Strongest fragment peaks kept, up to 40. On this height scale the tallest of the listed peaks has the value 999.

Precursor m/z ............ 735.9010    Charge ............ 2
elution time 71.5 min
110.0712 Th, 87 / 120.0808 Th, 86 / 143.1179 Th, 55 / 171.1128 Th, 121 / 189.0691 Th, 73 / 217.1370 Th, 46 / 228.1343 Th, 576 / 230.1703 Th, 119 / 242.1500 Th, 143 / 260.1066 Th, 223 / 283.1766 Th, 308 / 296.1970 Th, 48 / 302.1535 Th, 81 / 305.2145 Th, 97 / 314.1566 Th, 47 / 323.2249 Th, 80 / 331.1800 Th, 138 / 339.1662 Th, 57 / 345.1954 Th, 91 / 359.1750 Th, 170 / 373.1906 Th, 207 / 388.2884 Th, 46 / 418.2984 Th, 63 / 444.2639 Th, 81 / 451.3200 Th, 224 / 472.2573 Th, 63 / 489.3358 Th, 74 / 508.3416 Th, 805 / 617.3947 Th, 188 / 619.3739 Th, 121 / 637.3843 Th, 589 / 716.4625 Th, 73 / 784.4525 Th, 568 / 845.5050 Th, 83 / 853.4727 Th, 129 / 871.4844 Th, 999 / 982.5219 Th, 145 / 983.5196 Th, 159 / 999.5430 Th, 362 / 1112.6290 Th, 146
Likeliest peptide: VAGMLQSFEGK[TMTpro]
How sure: 99%
Formula: C59[13C]7H108N14[15N]2O19S; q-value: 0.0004; Protein's organism: Rattus norvegicus; Precursor neutral mass: 1469.787 Da; Order not fixed by the main ion series: V1-A2
Marked peaks: y1 (451.3200), y2 (508.3416), y3 (637.3843), y4 (784.4525), y5 (871.4844), y6 (999.5430), y7 (1112.6290), b2 (171.1128), b3 (228.1343), b4 (359.1750), b5 (472.2573), y3-H2O (619.3739), y5-H2O (853.4727), y6-NH3 (982.5219), a2 (143.1179), a4 (331.1800), a5 (444.2639), int GM (189.0691), int LQ (242.1500), int AGM (260.1066), int GML (302.1535), int MLQ (373.1906), F immonium (120.0808), intact tag (305.2145), y6-NH3 isotope (983.5196)

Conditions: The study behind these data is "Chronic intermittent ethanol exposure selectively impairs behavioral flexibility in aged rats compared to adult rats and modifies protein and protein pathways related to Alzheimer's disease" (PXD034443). The sample derives from Rattus norvegicus. Sample details: material: hippocampus; time: young adult (8 weeks old at start); tmt mix: ethanol gavage and water gavage rats; fraction: 3. The protein sample was treated with trypsin for digestion. The experiment used Q Exactive HF as its mass spectrometer.